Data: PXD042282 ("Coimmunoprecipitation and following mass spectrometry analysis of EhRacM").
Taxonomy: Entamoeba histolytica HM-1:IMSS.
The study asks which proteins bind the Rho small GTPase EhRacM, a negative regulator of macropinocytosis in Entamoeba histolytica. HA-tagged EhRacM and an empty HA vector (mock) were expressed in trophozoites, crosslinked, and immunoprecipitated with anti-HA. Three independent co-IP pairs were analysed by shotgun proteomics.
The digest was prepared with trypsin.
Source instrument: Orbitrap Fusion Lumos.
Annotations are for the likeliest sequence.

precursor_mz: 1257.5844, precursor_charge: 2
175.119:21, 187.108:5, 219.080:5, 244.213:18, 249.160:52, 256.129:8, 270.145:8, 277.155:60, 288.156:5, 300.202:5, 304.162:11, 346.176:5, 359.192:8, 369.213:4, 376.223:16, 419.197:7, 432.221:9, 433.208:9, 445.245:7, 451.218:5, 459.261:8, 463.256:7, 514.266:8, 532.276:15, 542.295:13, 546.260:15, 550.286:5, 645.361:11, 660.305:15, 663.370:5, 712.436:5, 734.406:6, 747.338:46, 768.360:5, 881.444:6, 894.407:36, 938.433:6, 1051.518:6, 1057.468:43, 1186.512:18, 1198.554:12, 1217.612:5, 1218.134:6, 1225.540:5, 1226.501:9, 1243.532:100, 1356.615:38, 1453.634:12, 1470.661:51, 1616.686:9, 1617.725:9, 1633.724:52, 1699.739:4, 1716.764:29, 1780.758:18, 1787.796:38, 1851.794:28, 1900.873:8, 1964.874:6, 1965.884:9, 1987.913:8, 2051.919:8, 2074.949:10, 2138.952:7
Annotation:
175.119,y(1) +R
304.162,y(2) +E
432.221,y(3) +Q
546.260,y(4) +N
660.305,y(5) +N
747.338,y(6) +S
894.407,y(7) +F
1057.468,y(8) +Y
1186.512,y(9) +E
1243.532,y(10) +G
1356.615,y(11) +L
1470.661,y(12) +N
1633.724,y(13) +Y
1780.758,y(14) +M[+15.9949]
1851.794,y(15) +A
1964.874,y(16) +L
2051.919,y(17) +S
2138.952,y(18) +S
277.155,b(2) +YI
376.223,b(3) +V
463.256,b(4) +S
550.286,b(5) +S
663.370,b(6) +L
734.406,b(7) +A
881.444,b(8) +M[+15.9949]
1226.501,y(10)-NH3
1453.634,y(12)-NH3
1616.686,y(13)-NH3
1716.764,y(14)-CH4SO
1787.796,y(15)-CH4SO
1900.873,y(16)-CH4SO
1987.913,y(17)-CH4SO
2074.949,y(18)-CH4SO
445.245,b(4)-H2O
532.276,b(5)-H2O
645.361,b(6)-H2O
249.160,a(2)
187.108,int VS
219.080,int AM[+15.9949]
270.145,int SSL-H2O
288.156,int SSL
359.192,int SSLA
419.197,int SLAM[+15.9949]
1965.884,y(16) 13C
First choice: YIVSSLAM[+15.9949]YNLGEYFSNNQER
P(correct): 0.99
Mods: oxidation on M8
Calculated mass: 2513.1533 Da
Precursor mass error: +0.4 ppm
Explained intensity: 86%
Bonds covered: 19 of 20